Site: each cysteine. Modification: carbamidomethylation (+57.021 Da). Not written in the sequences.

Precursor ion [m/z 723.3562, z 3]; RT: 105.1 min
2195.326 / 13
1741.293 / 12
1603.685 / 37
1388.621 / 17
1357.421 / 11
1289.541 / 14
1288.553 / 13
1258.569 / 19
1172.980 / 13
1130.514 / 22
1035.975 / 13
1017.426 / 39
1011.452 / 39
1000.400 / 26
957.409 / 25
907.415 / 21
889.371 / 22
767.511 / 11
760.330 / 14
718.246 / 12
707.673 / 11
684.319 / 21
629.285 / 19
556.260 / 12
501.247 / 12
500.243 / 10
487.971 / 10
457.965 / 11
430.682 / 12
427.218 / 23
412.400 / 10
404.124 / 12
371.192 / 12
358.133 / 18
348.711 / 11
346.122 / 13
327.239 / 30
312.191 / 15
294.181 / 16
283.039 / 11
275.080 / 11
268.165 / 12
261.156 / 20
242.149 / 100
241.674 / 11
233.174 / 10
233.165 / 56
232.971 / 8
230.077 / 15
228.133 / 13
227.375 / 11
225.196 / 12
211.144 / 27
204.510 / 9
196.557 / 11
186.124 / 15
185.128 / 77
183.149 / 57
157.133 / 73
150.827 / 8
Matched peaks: 500.24 y4; 629.29 y5; 760.33 y6; 889.37 y7; 1017.43 y8; 1130.51 y9; 1258.57 y10; 1603.69 y13; 907.42 y15^2; 185.13 b2; 242.15 b3; 1000.40 y8-NH3; 157.13 a2; 268.17 int. GLP; 294.18 int. PIT-H2O; 312.19 int. PIT; 346.12 int. TDE; 371.19 int. EQI; 427.22 int. PITD; 556.26 int. PITDE; 684.32 int. PITDEQ
First choice: ALGLPITDEQIQEMESHEK (secure, 99%)
Explained intensity: 49%
Bonds covered: 11 of 18
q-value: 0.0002
Protein match: Adenylosuccinate lyase (ADSL, A0A671WJR6)
Protein's organism: Sparus aurata
Neutral mass: 2167.047 Da

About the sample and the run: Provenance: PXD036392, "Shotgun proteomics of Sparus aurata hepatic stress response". Origin (species): Sparus aurata. Sample conditions: material: liver; trial: net handling; time: 45 days. Digestion: trypsin. Instrument: Q Exactive.